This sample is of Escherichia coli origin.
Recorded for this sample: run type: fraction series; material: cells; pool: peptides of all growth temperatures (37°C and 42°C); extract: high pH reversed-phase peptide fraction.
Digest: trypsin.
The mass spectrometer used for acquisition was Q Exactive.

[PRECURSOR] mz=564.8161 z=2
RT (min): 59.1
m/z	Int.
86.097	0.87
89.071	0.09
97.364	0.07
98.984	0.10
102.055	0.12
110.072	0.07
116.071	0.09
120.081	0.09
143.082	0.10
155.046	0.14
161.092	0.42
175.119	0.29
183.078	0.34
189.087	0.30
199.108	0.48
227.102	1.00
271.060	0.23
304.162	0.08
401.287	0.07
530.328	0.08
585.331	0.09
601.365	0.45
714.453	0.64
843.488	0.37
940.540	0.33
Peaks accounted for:
mz,ion
86.097,L/I immonium
102.055,E immonium
161.092,a2
175.119,y1
189.087,b2
199.108,internal PE-CO
227.102,internal PE
401.287,y3
530.328,y4
601.365,y5
714.453,y6
843.488,y7
940.540,y8
ID: TSPELAELLR
Estimated probability: 99%
Modified residues: none
Chemical formula: C49H85N13O17
Mass error: -0.9 ppm
Cleavages seen: 7 of 9
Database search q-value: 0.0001
Protein match: Uncharacterized protein YjbR (yjbR, P0AF51)
Protein's organism: Escherichia coli